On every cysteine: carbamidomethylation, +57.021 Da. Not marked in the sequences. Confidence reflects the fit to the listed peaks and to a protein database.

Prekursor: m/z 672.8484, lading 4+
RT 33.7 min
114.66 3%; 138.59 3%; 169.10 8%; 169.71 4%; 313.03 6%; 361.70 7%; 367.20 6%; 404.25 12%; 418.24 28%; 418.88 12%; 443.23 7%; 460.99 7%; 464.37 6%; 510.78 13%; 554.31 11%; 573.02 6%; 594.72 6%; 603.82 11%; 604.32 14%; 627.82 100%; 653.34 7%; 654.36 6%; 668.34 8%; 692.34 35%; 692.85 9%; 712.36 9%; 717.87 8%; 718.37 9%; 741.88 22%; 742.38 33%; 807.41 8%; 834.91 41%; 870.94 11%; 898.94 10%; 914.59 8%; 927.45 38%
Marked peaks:
- 627.82: y_13 2+
- 418.88: y_13 3+
- 692.34: y_14 2+
- 741.88: y_15 2+
- 834.91: y_17 2+
- 898.94: y_19 2+
- 927.45: y_20 2+
- 712.36: y_23 3+
- 554.31: b_5
- 361.70: b_7 2+
- 418.24: b_8 2+
- 510.78: b_11 2+
- 603.82: b_13 2+
- 653.34: b_14 2+
- 717.87: b_15 2+
- 668.34: parent-H2O 4+
- 169.10: int PA
- 604.32: b_13 2+ isotope
- 718.37: b_15 2+ isotope
- 742.38: y_15 2+ isotope
ID: DRGPKPALGGAGEVEPGGMAASPTGRPR [0.90]
Modifications: none
Molecular formula: C112H186N38O37S
Calculated monoisotopic mass: 2687.3562 Da
Share of listed intensity explained: 80%
From protein: Golgi-associated RAB2 interactor protein 5A (GARIN5A, Q6IPT2)
Residues: 67-94
Observed mass: 2687.364 Da

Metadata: This sample is of Homo sapiens origin. Digestion was done with trypsin. The technique used to fragment the peptides was HCD.